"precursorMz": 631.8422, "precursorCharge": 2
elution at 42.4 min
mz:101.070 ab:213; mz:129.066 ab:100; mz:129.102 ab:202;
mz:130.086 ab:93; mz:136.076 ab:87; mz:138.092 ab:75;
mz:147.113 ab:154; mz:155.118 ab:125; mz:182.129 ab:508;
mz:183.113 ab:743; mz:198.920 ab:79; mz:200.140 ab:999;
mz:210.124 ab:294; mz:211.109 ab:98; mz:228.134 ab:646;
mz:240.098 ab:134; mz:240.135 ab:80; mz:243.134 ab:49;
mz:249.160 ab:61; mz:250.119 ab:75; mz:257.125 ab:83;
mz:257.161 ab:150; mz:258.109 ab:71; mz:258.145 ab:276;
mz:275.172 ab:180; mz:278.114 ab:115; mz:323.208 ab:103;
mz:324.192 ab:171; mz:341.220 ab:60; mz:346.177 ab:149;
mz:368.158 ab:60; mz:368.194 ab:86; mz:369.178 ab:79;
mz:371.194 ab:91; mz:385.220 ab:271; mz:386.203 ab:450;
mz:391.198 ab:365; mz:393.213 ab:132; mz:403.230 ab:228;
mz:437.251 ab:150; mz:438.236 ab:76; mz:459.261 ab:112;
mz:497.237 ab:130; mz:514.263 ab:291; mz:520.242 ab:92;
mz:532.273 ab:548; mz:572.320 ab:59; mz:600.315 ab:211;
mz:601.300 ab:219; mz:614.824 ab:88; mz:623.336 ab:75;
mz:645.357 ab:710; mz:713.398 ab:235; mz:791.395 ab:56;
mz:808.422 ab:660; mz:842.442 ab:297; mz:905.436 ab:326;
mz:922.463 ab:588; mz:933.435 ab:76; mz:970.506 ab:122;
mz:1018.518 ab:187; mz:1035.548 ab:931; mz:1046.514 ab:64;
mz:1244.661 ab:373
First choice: QVLNYLEQQK - confident
Elemental formula: C56H91N15O18
Calculated monoisotopic mass: 1261.6667 Da
Precursor mass error: +2.5 ppm
Matched intensity: 78%
Cleavages seen: 8 of 9
Observed mass: 1261.670 Da
Residues whose order the peaks leave open: Q1-V2
Matched peaks:
101.07: a1
129.10: y1-H2O
130.09: y1-NH3
136.08: imm Y
147.11: y1
200.14: a2
210.12: b2-H2O
211.11: b2-NH3
228.13: b2
240.10: int EQ-H2O
243.13: int LE
250.12: int NY-CO
257.13: int QQ
257.16: y2-H2O
258.11: int EQ
258.15: y2-NH3
275.17: y2
278.11: int NY
323.21: b3-H2O
324.19: b3-NH3
341.22: b3
371.19: int LEQ
385.22: y3-H2O
386.20: y3-NH3
391.20: int LNY
403.23: y3
437.25: b4-H2O
438.24: b4-NH3
514.26: y4-H2O
520.24: int NYLE
532.27: y4
600.32: b5-H2O
601.30: b5-NH3
645.36: y5
713.40: b6-H2O
791.40: y6-NH3
808.42: y6
842.44: b7-H2O
905.44: y7-NH3
922.46: y7
970.51: b8-H2O
1018.52: y8-NH3
1035.55: y8

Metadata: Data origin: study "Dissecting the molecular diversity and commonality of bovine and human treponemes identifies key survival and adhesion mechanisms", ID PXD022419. Proteins were subjected to digestion with trypsin. The experiment used Q Exactive as its mass spectrometer.